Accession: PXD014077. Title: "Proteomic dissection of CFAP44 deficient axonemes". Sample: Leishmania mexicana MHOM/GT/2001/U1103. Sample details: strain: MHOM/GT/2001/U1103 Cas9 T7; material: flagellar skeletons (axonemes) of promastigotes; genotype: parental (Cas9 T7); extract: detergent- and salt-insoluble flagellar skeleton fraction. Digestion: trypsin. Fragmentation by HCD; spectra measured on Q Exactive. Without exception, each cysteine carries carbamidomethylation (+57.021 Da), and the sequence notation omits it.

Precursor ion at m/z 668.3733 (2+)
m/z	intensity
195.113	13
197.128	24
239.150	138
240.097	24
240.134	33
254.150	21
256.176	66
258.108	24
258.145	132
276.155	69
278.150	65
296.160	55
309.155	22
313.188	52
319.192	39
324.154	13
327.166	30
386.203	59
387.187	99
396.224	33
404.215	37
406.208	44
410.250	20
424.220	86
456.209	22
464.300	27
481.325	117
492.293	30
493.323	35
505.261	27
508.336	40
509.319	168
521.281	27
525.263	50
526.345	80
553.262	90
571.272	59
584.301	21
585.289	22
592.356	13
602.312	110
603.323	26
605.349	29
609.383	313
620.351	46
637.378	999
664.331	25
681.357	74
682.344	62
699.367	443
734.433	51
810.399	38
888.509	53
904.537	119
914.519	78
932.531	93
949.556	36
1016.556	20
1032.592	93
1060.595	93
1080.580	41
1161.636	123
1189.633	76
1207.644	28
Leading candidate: VRGPVQPPTQEK
Conf.: 99%
Modifications: none
Molecular formula: C58H98N18O18
Theoretical neutral mass: 1334.7306 Da
Share of listed intensity explained: 85%
From protein: Uncharacterized protein (LMXM_19_0520, E9AS04)
Position in protein: 334-345
Species: Leishmania mexicana
Precursor neutral mass: 1334.732 Da
Order not fixed by the main ion series: V1-R2, G3-P4
Peaks accounted for: [(195.113, "internal PP"), (197.128, "internal PV"), (239.150, "b2-NH3"), (240.097, "internal QE-H2O"), (254.150, "internal GPV"), (256.176, "b2"), (258.108, "internal QE"), (258.145, "y2-H2O"), (276.155, "y2"), (278.150, "internal PPT-H2O"), (296.160, "internal PPT"), (309.155, "internal PTQ-H2O"), (319.192, "b6++"), (327.166, "internal PTQ"), (386.203, "y3-H2O"), (387.187, "y3-NH3"), (404.215, "y3"), (410.250, "b4"), (424.220, "internal QPPT"), (456.209, "internal PTQE"), (481.325, "a5"), (492.293, "b5-NH3"), (505.261, "y4"), (509.319, "b5"), (553.262, "internal PPTQE"), (584.301, "y5-H2O"), (585.289, "y5-NH3"), (602.312, "y5"), (609.383, "a6"), (620.351, "b6-NH3"), (637.378, "b6"), (681.357, "y6-H2O"), (682.344, "y6-NH3"), (699.367, "y6"), (734.433, "b7"), (810.399, "y7-NH3"), (904.537, "a9"), (914.519, "b9-H2O"), (932.531, "b9"), (1032.592, "a10"), (1060.595, "b10"), (1161.636, "a11"), (1189.633, "b11")]